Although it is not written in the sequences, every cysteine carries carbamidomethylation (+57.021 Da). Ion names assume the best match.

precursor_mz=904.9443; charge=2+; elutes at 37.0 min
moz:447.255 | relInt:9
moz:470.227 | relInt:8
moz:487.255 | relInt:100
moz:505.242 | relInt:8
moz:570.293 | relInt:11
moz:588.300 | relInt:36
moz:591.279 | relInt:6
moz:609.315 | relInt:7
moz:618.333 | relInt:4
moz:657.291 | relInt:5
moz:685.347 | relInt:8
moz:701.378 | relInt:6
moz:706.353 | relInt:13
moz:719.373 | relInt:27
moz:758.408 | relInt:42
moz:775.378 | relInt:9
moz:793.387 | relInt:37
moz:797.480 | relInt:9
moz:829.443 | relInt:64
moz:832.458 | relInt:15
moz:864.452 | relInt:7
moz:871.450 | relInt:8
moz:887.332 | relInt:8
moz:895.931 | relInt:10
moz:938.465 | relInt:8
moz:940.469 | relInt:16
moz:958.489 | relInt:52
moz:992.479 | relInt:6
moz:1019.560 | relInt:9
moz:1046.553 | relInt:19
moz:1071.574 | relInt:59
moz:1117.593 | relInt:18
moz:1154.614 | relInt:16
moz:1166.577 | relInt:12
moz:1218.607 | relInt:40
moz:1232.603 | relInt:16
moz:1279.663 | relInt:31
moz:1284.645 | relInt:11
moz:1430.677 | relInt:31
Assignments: 487.255 [y4]; 588.300 [y5 +T]; 701.378 [y6 +L]; 758.408 [y7 +G]; 829.443 [y8 +A]; 958.489 [y9 +E]; 1071.574 [y10 +L]; 1218.607 [y11 +M(ox)]; 591.279 [b5]; 470.227 [y4-NH3]; 570.293 [y5-H2O]; 940.469 [y9-H2O]; 1154.614 [y11-CH4SO]; 895.931 [precursor-H2O²⁺]
Sequence: SLFNEM(ox)LEAGLTPNEK
Match confidence: 0.99
Matched intensity: 58%
Bond coverage: 8 of 15
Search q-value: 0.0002
Taxon: Arabidopsis thaliana

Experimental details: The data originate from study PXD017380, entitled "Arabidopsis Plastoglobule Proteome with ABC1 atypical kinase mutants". This sample is of Arabidopsis thaliana origin. Sample conditions: strain: Col-0; time: 2.5 weeks growth; medium: soil, 16 hour photoperiod. Protein digestion was performed with trypsin. The instrument in this experiment was Q Exactive.